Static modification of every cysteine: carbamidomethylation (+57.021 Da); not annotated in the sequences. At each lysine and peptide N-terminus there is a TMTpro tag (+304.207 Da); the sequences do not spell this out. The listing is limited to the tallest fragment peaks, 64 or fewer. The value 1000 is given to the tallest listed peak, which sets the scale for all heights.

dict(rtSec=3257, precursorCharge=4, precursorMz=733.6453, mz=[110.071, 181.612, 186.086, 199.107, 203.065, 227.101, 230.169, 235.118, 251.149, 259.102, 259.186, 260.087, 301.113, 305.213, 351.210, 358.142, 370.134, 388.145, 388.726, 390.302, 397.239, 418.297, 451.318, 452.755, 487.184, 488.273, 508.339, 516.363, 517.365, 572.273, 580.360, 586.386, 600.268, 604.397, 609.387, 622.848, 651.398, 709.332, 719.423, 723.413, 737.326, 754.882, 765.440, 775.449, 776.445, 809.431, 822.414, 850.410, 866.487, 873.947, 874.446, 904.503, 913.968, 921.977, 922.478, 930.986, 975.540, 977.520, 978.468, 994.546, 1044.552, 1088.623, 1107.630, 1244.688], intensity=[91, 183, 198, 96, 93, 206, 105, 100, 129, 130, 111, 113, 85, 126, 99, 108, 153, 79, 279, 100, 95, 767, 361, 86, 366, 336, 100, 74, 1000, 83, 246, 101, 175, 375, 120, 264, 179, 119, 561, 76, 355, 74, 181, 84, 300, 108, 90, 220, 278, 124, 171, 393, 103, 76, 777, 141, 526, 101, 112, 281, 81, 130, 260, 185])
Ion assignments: 451.318 [y1] | 580.360 [y2] | 651.398 [y3] | 765.440 [y4] | 866.487 [y5] | 994.546 [y6] | 1107.630 [y7] | 1244.688 [y8] | 622.848 [y8++] | 809.431 [y11++] | 873.947 [y12++] | 922.478 [y13++] | 418.297 [b1] | 517.365 [b2] | 604.397 [b3] | 719.423 [b4] | 776.445 [b5] | 904.503 [b6] | 975.540 [b7] | 1088.623 [b8] | 977.520 [y6-NH3] | 913.968 [y13-NH3++] | 586.386 [b3-H2O] | 390.302 [a1] | 186.086 [internal GQ] | 199.107 [internal PE-CO] | 203.065 [internal SD] | 227.101 [internal PE] | 251.149 [internal IH] | 260.087 [internal SDG] | 301.113 [internal DGQ] | 358.142 [internal PEM] | 388.145 [internal SDGQ] | 487.184 [internal PEME] | 600.268 [internal PEMEI] | 737.326 [internal PEMEIH] | 110.071 [immonium H] | 305.213 [tag ion] | 874.446 [y12++ M+1]
Candidate peptides:
#1 LVSDGQALPEMEIHLQTNAEK (prob. 0.99)
Formula: C115[13C]14H213N29[15N]4O41S
Mass error: -5.0 ppm
Explained intensity: 76%
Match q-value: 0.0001
Protein: Heat shock protein 75 kDa, mitochondrial (TRAP1, Q12931)
Precursor neutral mass: 2930.552 Da

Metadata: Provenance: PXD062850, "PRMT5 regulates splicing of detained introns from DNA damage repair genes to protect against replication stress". The origin of the sample is Homo sapiens. The sample: material: Merkel cell carcinoma cells. Proteolysis was carried out with trypsin. Spectra from Orbitrap Eclipse, fragmentation method HCD.